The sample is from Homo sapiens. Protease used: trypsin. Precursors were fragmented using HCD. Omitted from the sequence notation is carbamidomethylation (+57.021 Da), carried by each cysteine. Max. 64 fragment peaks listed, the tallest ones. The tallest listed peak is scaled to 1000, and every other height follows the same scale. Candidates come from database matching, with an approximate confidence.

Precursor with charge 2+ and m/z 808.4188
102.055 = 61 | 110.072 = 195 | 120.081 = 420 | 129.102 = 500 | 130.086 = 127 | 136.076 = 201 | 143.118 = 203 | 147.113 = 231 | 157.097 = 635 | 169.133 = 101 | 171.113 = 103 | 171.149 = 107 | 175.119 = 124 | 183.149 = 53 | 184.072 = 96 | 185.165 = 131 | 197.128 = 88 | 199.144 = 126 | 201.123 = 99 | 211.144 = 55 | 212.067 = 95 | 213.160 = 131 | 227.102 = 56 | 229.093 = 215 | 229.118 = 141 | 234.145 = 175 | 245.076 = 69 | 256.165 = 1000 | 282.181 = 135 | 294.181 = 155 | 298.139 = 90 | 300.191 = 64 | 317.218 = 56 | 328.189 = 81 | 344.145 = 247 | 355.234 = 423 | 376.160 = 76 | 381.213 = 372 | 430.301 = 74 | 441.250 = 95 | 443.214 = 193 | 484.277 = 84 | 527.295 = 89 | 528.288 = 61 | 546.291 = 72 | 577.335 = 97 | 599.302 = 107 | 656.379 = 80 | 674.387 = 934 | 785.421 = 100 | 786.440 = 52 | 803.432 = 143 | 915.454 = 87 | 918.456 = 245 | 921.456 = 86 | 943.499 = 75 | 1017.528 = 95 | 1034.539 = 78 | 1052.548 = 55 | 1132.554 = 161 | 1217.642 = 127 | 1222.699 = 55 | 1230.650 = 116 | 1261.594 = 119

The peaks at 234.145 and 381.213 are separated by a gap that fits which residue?
The two peaks differ by 147.068; this matches phenylalanine (F), residue mass 147.068.

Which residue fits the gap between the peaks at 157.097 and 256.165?
A difference of 99.068 is observed; it matches valine (V), residue mass 99.068.

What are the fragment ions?
102.055 = immonium E, 120.081 = immonium F, 129.102 = a1, 130.086 = y1-NH3, 147.113 = y1, 157.097 = b1, 169.133 = int(PV-CO), 171.149 = int(VV-CO), 197.128 = int(PV), 199.144 = int(VV), 201.123 = int(VE-CO), 227.102 = int(EP), 229.118 = int(VE), 234.145 = y2, 245.076 = int(ED), 256.165 = b2, 294.181 = int(PPV), 328.189 = int(VVE), 344.145 = int(VED), 355.234 = b3, 381.213 = y3, 441.250 = int(PPVF), 443.214 = int(VVED), 484.277 = b4, 577.335 = y5, 599.302 = b5, 656.379 = y6-H2O, 674.387 = y6, 785.421 = y7-H2O, 803.432 = y7, 918.456 = y8, 1017.528 = y9, 1132.554 = y10, 1261.594 = y11

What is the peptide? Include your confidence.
{"[Carbamyl]-IVVEDVDEPPVFSK": 0.99}

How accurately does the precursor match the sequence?
That is an error of +5.5 ppm, since the calculated m/z is 808.4143.

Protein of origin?
Cadherin-6 (CDH6, P55285), residues 372 to 385.

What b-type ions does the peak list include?
b1, b2, b3, b4 and b5.